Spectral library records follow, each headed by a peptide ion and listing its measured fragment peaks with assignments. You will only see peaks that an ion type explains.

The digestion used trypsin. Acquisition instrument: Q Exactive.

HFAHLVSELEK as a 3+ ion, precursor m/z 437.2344
ion 606.309: 3 (b5)
ion 493.230: 11 (b4)
ion 465.237: 2 (a4)
ion 356.170: 5 (b3)
ion 338.162: 10 (b3-H2O)
ion 330.165: 2 (int(SEL))
ion 303.659: 3 (b5++)
ion 285.134: 8 (b2)
ion 276.155: 2 (y2)
ion 258.145: 7 (y2-H2O)
ion 247.118: 5 (b4++)
ion 147.112: 12 (y1)
ion 130.086: 13 (y1-NH3)
ion 129.102: 18 (y1-H2O)
ion 120.081: 100 (imm. F)
ion 110.071: 32 (imm. H)
ion 102.055: 8 (imm. E)
Estimated confidence: confident, 99%

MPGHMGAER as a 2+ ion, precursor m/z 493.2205
ion 854.384: 28 (y8)
ion 700.322: 42 (y6)
ion 563.259: 100 (y5)
ion 432.219: 21 (y4)
ion 427.700: 45 (y8++)
ion 195.087: 22 (int(GH))
ion 175.118: 28 (y1)
ion 110.071: 88 (imm. H)
ion 104.052: 52 (imm. M)
Estimated confidence: confident, 99%

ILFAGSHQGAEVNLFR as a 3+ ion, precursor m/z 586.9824
ion 1532.758: 19 (y14)
ion 1170.590: 15 (y10)
ion 1033.548: 41 (y9)
ion 1016.515: 12 (y9-NH3)
ion 905.483: 100 (y8)
ion 848.462: 7 (y7)
ion 777.419: 5 (y6)
ion 758.370: 7 (y14-NH3++)
ion 693.350: 9 (y13++)
ion 657.830: 5 (y12++)
ion 648.384: 16 (y5)
ion 549.311: 7 (y4)
ion 435.274: 4 (y3)
ion 353.154: 3 (int(SHQ))
ion 322.189: 5 (y2)
ion 266.125: 8 (int(HQ))
ion 261.159: 4 (int(LF))
ion 233.165: 8 (int(LF-CO))
ion 227.176: 29 (b2)
ion 225.098: 6 (int(SH))
ion 219.114: 5 (int(FA))
ion 199.181: 78 (a2)
ion 191.118: 13 (int(FA-CO))
ion 175.120: 24 (y1)
ion 129.066: 3 (int(AG))
ion 120.081: 94 (imm. F)
Estimated confidence: confident, 99%

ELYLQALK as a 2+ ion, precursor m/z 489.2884
ion 735.441: 26 (y6)
ion 572.378: 32 (y5)
ion 476.251: 9 (int(YLQA))
ion 459.294: 18 (y4)
ion 442.266: 18 (y4-NH3)
ion 441.283: 6 (y4-H2O)
ion 426.271: 1 (int(LQAL))
ion 405.213: 7 (int(YLQ))
ion 388.188: 6 (b3-H2O)
ion 331.235: 20 (y3)
ion 313.187: 17 (int(LQA))
ion 260.197: 10 (y2)
ion 243.134: 6 (b2)
ion 242.187: 2 (y2-H2O)
ion 225.124: 5 (b2-H2O)
ion 215.140: 42 (a2)
ion 147.113: 24 (y1)
ion 136.076: 98 (imm. Y)
ion 130.087: 12 (y1-NH3)
ion 129.103: 20 (y1-H2O)
ion 102.055: 10 (a1)
ion 101.072: 7 (imm. Q)
ion 86.097: 100 (imm. L/I)
ion 84.081: 16 (imm. K-NH3)
ion 84.045: 9 (imm. E-H2O)
Estimated confidence: confident, 99%

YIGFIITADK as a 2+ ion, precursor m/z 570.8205
ion 977.574: 1 (y9)
ion 864.486: 17 (y8)
ion 660.394: 5 (y6)
ion 547.309: 10 (y5)
ion 434.226: 17 (y4)
ion 431.265: 2 (int(IGFI))
ion 401.207: 3 (int(ITAD))
ion 334.176: 1 (b3)
ion 333.178: 12 (y3)
ion 328.223: 2 (int(IIT))
ion 318.182: 19 (int(IGF))
ion 277.156: 6 (b2)
ion 262.140: 7 (y2)
ion 249.160: 51 (a2)
ion 244.130: 2 (y2-H2O)
ion 227.175: 3 (int(II))
ion 215.139: 4 (int(IT))
ion 205.098: 5 (int(GF))
ion 199.181: 3 (int(II-CO))
ion 197.128: 1 (int(IT-H2O))
ion 187.144: 1 (int(IT-CO))
ion 177.103: 3 (int(GF-CO))
ion 173.092: 1 (int(TA))
ion 171.113: 5 (int(IG))
ion 147.113: 7 (y1)
ion 143.118: 10 (int(IG-CO))
ion 136.076: 100 (imm. Y)
ion 130.086: 3 (y1-NH3)
ion 129.102: 7 (y1-H2O)
ion 120.081: 9 (imm. F)
Estimated confidence: confident, 99%